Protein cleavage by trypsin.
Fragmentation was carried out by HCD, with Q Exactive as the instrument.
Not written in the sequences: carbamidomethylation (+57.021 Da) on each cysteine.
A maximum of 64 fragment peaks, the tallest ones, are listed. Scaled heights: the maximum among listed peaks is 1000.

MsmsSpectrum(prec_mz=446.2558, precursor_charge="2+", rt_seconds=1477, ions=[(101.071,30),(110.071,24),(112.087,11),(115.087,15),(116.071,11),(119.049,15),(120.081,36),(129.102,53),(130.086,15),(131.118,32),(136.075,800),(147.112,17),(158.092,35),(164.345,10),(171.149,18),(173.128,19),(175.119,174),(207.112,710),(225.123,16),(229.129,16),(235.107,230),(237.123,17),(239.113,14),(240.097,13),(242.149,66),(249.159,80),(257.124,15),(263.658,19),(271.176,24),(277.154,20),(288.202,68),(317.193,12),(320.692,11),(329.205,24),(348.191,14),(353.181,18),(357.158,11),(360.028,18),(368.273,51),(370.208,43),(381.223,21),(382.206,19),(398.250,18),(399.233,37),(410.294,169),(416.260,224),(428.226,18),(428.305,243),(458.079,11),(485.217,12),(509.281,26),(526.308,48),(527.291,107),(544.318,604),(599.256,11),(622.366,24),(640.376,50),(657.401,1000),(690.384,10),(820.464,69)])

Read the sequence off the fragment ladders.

Precursor (2+) at m/z 446.2558: neutral mass 890.497 Da.

y series read C-terminus first; origin at water plus a proton (19.018):
y1 175.119: +156.101 = R
y2 288.202: +113.083 = L/I
y3 416.260: +128.058 = Q
y4 544.318: +128.058 = Q
y5 657.401: +113.083 = L/I
y6 820.464: +163.063 = Y
Final y -> MH+: 71.04 = A

The b series goes from the N-terminus, and its starting value is a proton (1.007):
b2 235.107: +234.100 = possibly A + Y, or F + S, or H + P
b3 348.191: +113.084 = L/I

The match is AYLQQLR (calculated mass 890.497 Da). Telling L from I takes more than these masses.

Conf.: 0.99
Interpreted peaks: {"y5": 657.401, "immonium Y": 136.075, "a2": 207.112, "y4": 544.318, "b2": 235.107, "y3": 416.260, "y1": 175.119, "y4-NH3": 527.291, "internal YL-CO": 249.159, "y6": 820.464, "y2": 288.202, "internal LQ": 242.149, "y5-NH3": 640.376, "y4-H2O": 526.308, "internal LQQ": 370.208, "y3-NH3": 399.233, "y1-NH3": 158.092, "immonium Q": 101.071, "y2-NH3": 271.176, "y5²⁺": 329.205, "internal YL": 277.154, "y3-H2O": 398.250, "internal QQ-CO": 229.129, "internal QQ": 257.124, "b3": 348.191, "immonium R-NH3": 112.087, "y5-NH3²⁺": 320.692}